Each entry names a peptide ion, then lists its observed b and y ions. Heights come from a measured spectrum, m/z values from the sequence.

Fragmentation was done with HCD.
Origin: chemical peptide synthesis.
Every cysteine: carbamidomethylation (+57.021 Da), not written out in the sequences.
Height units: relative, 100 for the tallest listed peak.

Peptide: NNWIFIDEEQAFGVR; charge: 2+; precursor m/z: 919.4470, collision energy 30
    175.119(6) [y1]
    229.093(44) [b2]
    274.187(1) [y2]
    331.209(9) [y3]
    415.172(69) [b3]
    478.277(7) [y4]
    528.257(14) [b4]
    549.314(6) [y5]
    655.822(1) [y11++]
    675.325(5) [b5]
    677.373(8) [y6]
    788.409(2) [b6]
    806.416(11) [y7]
    935.458(18) [y8]
    1032.479(1) [b8]
    1050.485(49) [y9]
    1163.569(38) [y10]
    1310.638(100) [y11]
    1423.722(36) [y12]
    1609.801(6) [y13]

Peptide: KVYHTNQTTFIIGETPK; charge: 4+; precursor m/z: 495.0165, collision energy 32
    147.113(9) [y1]
    244.166(58) [y2]
    315.174(1) [b5++]
    322.684(10) [y6++]
    345.213(14) [y3]
    372.195(1) [b6++]
    391.234(1) [b3]
    436.225(7) [b7++]
    474.256(6) [y4]
    486.749(12) [b8++]
    531.277(100) [y5]
    537.272(21) [b9++]
    610.807(15) [b10++]
    629.341(2) [b5]
    644.361(74) [y6]
    667.349(4) [b11++]
    743.383(3) [b6]
    757.445(7) [y7]
    871.442(4) [b7]
    904.514(2) [y8]
    972.490(2) [b8]
    1073.537(5) [b9]
    1220.606(7) [b10]

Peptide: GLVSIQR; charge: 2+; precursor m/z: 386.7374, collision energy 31
    171.113(21) [b2]
    175.119(11) [y1]
    252.150(1) [y4++]
    270.181(3) [b3]
    301.685(1) [y5++]
    303.178(7) [y2]
    357.213(1) [b4]
    416.262(16) [y3]
    503.294(100) [y4]
    602.362(70) [y5]

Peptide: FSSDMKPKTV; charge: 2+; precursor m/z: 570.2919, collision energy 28
    118.086(5) [y1]
    219.134(41) [y2]
    235.108(66) [b2]
    322.140(2) [b3]
    347.229(5) [y3]
    352.212(4) [y6++]
    409.726(3) [y7++]
    437.167(21) [b4]
    444.282(52) [y4]
    453.242(53) [y8++]
    461.229(7) [b8++]
    496.758(65) [y9++]
    511.752(49) [b9++]
    568.207(17) [b5]
    572.377(25) [y5]
    696.302(13) [b6]
    703.417(35) [y6]
    793.355(2) [b7]
    818.444(28) [y7]
    905.476(100) [y8]
    921.450(29) [b8]
    992.508(49) [y9]
    1022.498(3) [b9]

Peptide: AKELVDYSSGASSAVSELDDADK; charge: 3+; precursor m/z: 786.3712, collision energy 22
    147.113(6) [y1]
    448.204(5) [y4]
    496.233(8) [y9++]
    563.231(20) [y5]
    575.267(6) [y11++]
    604.793(6) [b12++]
    648.309(14) [b13++]
    676.315(18) [y6]
    683.828(45) [b14++]
    733.362(48) [b15++]
    776.878(43) [b16++]
    805.357(28) [y7]
    841.399(9) [b17++]
    892.389(100) [y8]
    955.455(8) [b19++]
    991.458(63) [y9]
    993.489(6) [b9]
    1012.968(6) [b20++]
    1062.495(17) [y10]
    1121.547(11) [b11]
    1149.527(12) [y11]
    1366.649(12) [b14]

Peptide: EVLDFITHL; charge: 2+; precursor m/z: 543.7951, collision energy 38
    132.102(1) [y1]
    229.118(49) [b2]
    269.161(100) [y2]
    315.684(1) [y5++]
    342.202(1) [b3]
    370.208(65) [y3]
    457.229(1) [b4]
    478.248(1) [b8++]
    483.293(18) [y4]
    630.361(21) [y5]
    745.388(28) [y6]
    858.472(11) [y7]
    957.540(1) [y8]

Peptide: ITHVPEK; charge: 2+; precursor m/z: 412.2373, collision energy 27
    147.113(53) [y1]
    215.139(16) [b2]
    305.171(100) [y5++]
    352.198(13) [b3]
    355.695(54) [y6++]
    373.208(57) [y3]
    472.277(20) [y4]
    609.336(19) [y5]
    710.383(12) [y6]

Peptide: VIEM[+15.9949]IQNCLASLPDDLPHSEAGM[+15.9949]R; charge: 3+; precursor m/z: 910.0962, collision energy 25
    175.119(2) [y1]
    213.160(20) [b2]
    322.154(1) [y2]
    342.202(15) [b3]
    379.176(4) [y3]
    402.177(3) [y7++]
    450.213(6) [y4]
    450.703(24) [y8++]
    489.238(33) [b4]
    507.245(9) [y9++]
    564.759(8) [y10++]
    579.255(3) [y5]
    602.322(20) [b5]
    622.272(3) [y11++]
    666.288(7) [y6]
    670.799(100) [y12++]
    727.341(24) [y13++]
    730.380(13) [b6]
    770.857(36) [y14++]
    803.346(4) [y7]
    806.375(32) [y15++]
    844.423(6) [b7]
    862.917(21) [y16++]
    900.399(32) [y8]
    942.933(19) [y17++]
    999.954(30) [y18++]
    1004.454(7) [b8]
    1013.483(6) [y9]
    1032.000(4) [b18++]
    1063.983(31) [y19++]
    1117.538(4) [b9]
    1120.525(19) [y20++]
    1128.510(3) [y10]
    1188.575(5) [b10]
    1194.043(7) [y21++]
    1243.537(2) [y11]
    1258.564(14) [y22++]
    1275.607(2) [b11]
    1277.585(4) [b23++]
    1340.590(39) [y12]
    1453.674(2) [y13]
    1540.706(2) [y14]
    1611.743(2) [y15]

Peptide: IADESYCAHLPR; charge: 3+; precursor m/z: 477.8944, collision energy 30
    175.119(9) [y1]
    185.128(26) [b2]
    261.661(4) [y4++]
    272.172(70) [y2]
    300.155(7) [b3]
    377.195(15) [y6++]
    385.256(36) [y3]
    458.727(20) [y7++]
    502.243(49) [y8++]
    522.315(34) [y4]
    566.764(30) [y9++]
    593.352(38) [y5]
    624.277(89) [y10++]
    659.796(100) [y11++]
    753.382(60) [y6]
    916.446(27) [y7]
    1003.478(33) [y8]
    1047.420(10) [b9]
    1132.520(4) [y9]